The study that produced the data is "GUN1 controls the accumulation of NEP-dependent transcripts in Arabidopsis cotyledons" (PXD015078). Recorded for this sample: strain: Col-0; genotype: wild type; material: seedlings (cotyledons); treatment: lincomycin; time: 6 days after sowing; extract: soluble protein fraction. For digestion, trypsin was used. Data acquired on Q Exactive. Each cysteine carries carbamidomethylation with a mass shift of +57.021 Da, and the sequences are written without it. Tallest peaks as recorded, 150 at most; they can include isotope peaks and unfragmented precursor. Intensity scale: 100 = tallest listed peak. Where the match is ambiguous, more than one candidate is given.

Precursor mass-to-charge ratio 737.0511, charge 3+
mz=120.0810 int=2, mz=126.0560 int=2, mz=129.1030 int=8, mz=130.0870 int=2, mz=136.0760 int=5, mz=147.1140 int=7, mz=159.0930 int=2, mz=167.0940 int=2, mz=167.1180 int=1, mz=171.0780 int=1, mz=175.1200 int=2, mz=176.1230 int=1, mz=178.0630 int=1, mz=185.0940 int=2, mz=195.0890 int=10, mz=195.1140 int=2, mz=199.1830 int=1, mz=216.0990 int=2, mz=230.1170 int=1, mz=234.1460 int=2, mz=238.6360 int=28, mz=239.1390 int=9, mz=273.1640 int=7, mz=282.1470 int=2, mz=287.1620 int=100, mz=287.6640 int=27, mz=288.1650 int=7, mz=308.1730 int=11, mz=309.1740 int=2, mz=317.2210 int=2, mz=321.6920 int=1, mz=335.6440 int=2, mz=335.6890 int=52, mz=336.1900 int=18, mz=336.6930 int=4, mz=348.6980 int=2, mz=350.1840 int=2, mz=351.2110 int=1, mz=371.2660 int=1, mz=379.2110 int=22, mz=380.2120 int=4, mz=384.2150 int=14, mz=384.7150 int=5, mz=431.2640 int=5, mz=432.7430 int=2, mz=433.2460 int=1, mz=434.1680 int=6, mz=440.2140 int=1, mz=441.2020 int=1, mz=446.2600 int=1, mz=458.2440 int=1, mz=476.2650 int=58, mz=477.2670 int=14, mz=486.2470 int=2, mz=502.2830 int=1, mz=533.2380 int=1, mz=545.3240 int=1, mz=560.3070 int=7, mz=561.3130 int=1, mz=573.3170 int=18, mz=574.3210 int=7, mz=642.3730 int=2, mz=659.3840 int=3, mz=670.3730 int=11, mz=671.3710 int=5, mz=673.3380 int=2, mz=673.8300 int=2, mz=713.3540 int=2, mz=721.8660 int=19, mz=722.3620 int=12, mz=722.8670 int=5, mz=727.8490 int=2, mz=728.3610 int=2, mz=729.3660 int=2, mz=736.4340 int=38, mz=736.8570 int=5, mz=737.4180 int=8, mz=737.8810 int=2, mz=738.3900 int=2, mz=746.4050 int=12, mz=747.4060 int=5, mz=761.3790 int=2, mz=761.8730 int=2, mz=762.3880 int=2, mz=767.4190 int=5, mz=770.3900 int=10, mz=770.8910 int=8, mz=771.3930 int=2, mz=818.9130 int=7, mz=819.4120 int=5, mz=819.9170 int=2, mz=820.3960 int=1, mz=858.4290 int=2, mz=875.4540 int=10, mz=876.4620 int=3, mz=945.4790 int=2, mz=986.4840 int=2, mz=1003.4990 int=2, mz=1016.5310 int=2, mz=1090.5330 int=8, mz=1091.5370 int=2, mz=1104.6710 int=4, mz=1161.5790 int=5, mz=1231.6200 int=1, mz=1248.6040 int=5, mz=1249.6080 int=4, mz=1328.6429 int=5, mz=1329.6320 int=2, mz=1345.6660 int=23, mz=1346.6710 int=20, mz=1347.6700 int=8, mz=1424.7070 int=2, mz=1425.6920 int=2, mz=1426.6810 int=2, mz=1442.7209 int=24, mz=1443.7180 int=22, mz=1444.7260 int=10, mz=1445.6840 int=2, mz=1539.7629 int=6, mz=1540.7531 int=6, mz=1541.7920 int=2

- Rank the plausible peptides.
  1) GHLAPPPPPPSASQESVENGIK - secure

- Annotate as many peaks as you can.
  y1 +K 147.1140, y3 +GI 317.2210, y4 +N 431.2640, y5 +E 560.3070, y6 +V 659.3840, y7 +S 746.4050, y8 +E 875.4540, y10 +SQ 1090.5330, y11 +A 1161.5790, y12 +S 1248.6040, y13 +P 1345.6660, y13^2 673.3380, y14 +P 1442.7209, y14^2 721.8660, y15 +P 1539.7629, y15^2 770.3900, y16^2 +P 818.9130, b2 +GH 195.0890, b3 +L 308.1730, b4 +A 379.2110, b5 +P 476.2650, b5^2 238.6360, b6 +P 573.3170, b6^2 287.1620, b7 +P 670.3730, b7^2 335.6890, b8 +P 767.4190, b8^2 384.2150, b9^2 +P 432.7430, y1-18 129.1030, y1-17 130.0870, y8-17 858.4290, y9-17 986.4840, y13-17 1328.6429, y14-18 1424.7070, y14-17 1425.6920, y14-17^2 713.3540, y15-18^2 761.3790, a2 167.0940, a6 545.3240, a7 642.3730, int(PP-28) 167.1180, int(PS) 185.0940, int(PP) 195.1140, int(SQ) 216.0990, int(PPS) 282.1470, int(PPSAS) 440.2140, b5^2 13C 239.1390, b6^2 13C 287.6640, b6^2 13C2 288.1650, b3 13C 309.1740, b7^2 13C 336.1900, b7^2 13C2 336.6930, b4 13C 380.2120, b8^2 13C 384.7150, b9^2 13C 433.2460, b5 13C 477.2670, y5 13C 561.3130, b6 13C 574.3210, b7 13C 671.3710, y14^2 13C 722.3620, y14^2 13C2 722.8670, y7 13C 747.4060, y15^2 13C 770.8910, y15^2 13C2 771.3930, y16^2 13C 819.4120, y16^2 13C2 819.9170, y8 13C 876.4620, y10 13C 1091.5370, y12 13C 1249.6080, y13 13C 1346.6710, y13 13C2 1347.6700, y14 13C 1443.7180, y14 13C2 1444.7260, y15 13C 1540.7531

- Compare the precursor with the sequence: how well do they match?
  With a calculated m/z of 737.0464, the error comes to +6.3 ppm.

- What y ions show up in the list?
  y1, y3, y4, y5, y6, y7, y8, y10, y11, y12, y13, y14, y15 and y16.

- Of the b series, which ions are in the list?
  b2, b3, b4, b5, b6, b7, b8 and b9.

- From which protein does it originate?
  Cinnamoyl-CoA reductase 1 (CCR1, Q9S9N9), residues 320 to 341.